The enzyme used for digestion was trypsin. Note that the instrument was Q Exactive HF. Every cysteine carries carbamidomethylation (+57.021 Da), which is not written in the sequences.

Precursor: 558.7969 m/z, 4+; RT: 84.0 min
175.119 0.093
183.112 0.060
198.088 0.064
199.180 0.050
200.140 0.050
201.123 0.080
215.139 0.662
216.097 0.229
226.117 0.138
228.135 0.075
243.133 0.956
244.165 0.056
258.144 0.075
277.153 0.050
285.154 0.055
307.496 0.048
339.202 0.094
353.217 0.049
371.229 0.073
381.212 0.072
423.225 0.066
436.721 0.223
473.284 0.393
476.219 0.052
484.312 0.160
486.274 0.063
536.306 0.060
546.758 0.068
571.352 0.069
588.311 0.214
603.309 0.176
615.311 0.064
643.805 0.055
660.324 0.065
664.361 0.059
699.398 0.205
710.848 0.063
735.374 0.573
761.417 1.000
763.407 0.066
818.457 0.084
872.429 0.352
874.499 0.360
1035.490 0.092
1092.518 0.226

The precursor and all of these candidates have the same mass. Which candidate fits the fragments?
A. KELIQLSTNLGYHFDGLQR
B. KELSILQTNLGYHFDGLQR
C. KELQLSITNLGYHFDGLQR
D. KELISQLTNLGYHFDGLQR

KELISQLTNLGYHFDGLQR, candidate D.

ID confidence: 90%
Interpreted peaks:
y1: 175.119
IS-H2O internal: 183.112
SQ-H2O internal: 198.088
NL-CO internal: 200.140
IS internal: 201.123
LT internal: 215.139
SQ internal: 216.097
NL internal: 228.135
EL internal: 243.133
b2: 258.144
NLG internal: 285.154
b3-H2O: 353.217
b3: 371.229
y7(2+): 436.721
y4: 473.284
b4: 484.312
y9(2+): 546.758
b5: 571.352
y5: 588.311
y10(2+): 603.309
y11(2+): 660.324
b6: 699.398
y12(2+): 710.848
y6: 735.374
y7: 872.429
y8: 1035.490
y9: 1092.518